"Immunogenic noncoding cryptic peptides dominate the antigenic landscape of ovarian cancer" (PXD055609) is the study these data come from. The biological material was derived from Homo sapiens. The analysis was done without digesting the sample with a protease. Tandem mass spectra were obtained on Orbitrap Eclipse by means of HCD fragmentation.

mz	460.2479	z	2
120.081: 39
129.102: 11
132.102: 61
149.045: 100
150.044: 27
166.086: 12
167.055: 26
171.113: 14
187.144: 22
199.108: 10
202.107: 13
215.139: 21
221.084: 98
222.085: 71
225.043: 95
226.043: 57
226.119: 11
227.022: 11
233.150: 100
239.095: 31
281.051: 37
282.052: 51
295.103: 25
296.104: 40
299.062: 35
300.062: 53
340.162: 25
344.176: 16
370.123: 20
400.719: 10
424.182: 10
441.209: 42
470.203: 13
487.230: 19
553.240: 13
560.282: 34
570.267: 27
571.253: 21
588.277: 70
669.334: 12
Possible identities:
1) TPAGNFVTL [almost certain, 99%]
Elemental formula: C42H66N10O13
Intensity explained: 37%
Bond coverage: 5 of 8
Protein's organism: Homo sapiens
Neutral mass: 918.481 Da
Stretches of unproven order: T1-P2, A3-N5
Peak assignments: 132.102 = y1 | 233.150 = y2 | 199.108 = b2 | 441.209 = b5 | 588.277 = b6 | 215.139 = y2-H2O | 424.182 = b5-NH3 | 570.267 = b6-H2O | 571.253 = b6-NH3 | 669.334 = b7-H2O | 171.113 = a2 | 560.282 = a6 | 226.119 = int(PAG) | 340.162 = int(PAGN) | 487.230 = int(PAGNF) | 120.081 = Imm-F